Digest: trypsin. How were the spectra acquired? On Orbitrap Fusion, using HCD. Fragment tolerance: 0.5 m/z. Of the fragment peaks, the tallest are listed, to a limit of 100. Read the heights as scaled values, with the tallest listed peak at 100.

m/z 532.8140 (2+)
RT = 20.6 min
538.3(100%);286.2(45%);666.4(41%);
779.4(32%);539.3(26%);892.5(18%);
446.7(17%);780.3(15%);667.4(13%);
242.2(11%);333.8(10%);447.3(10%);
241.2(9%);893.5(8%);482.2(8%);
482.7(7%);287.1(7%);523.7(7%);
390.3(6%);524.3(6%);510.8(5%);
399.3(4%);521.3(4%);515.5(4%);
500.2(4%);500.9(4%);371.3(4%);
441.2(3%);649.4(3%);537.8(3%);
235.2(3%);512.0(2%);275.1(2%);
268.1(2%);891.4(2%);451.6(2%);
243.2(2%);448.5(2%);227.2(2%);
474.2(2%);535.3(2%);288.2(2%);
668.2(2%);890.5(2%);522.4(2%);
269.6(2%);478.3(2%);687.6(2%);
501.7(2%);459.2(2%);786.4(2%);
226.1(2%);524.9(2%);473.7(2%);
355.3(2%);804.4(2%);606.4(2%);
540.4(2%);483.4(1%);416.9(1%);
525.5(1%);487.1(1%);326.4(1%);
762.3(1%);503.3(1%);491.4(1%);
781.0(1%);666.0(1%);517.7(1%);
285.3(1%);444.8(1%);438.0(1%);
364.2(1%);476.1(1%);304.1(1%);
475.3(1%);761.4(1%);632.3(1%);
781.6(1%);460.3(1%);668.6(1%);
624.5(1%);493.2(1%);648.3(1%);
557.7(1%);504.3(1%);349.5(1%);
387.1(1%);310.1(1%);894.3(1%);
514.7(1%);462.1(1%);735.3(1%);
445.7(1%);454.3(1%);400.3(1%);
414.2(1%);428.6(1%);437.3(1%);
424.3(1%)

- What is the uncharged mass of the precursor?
  1063.613 Da, which is the difference m/z − 1.00728 multiplied by 2.

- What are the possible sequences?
    NGIIHIEIR (confidence 90%)
  IIGDQIHLR (confidence 10%)
The fragments do not clearly separate these candidates.

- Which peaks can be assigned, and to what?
    447.3 y7^2+
  399.3 y3-H2O
  649.4 y5-H2O
  268.1 b3-NH3
  400.3 y3-H2O M+1

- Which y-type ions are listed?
  y7.

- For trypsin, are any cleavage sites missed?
  None were missed.